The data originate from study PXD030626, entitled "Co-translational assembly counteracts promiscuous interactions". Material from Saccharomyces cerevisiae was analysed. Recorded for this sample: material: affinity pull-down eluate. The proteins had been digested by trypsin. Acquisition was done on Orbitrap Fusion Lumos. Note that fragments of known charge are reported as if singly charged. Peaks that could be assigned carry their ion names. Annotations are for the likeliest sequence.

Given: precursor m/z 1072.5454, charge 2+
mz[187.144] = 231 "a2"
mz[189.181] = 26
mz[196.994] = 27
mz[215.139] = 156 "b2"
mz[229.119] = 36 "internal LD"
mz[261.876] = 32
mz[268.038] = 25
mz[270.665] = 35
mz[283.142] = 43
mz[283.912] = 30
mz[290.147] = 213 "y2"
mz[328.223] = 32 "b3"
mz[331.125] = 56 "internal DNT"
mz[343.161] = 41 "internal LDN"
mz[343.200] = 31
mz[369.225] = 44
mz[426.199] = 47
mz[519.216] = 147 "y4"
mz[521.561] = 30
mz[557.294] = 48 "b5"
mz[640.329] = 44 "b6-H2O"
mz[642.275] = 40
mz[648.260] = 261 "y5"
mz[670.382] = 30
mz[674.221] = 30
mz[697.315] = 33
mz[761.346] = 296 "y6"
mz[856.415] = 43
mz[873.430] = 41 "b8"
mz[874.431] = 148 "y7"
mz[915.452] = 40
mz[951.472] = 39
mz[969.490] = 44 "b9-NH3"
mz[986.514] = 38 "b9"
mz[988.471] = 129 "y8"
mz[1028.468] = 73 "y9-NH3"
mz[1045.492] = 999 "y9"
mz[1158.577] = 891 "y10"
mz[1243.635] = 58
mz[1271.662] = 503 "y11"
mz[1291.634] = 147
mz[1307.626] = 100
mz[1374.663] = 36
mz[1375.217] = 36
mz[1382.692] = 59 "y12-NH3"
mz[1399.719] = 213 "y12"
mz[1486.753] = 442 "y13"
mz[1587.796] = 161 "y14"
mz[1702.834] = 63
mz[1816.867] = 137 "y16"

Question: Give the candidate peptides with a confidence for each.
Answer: TLLDNTSQIIGNILENDDR
Match confidence: very strong, 99%
Other contenders: -

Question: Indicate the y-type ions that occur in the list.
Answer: y2, y4, y5, y6, y7, y8, y9, y10, y11, y12, y13, y14 and y16.

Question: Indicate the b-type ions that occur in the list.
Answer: b2, b3, b5, b8 and b9.

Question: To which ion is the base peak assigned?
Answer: mz=1045.492; ion=y9; description=the last 9 residues (GNILENDDR), charge 1+

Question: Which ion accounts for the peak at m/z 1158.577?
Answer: m/z 1158.577 corresponds to y10, i.e. the last 10 residues (IGNILENDDR), charge 1+.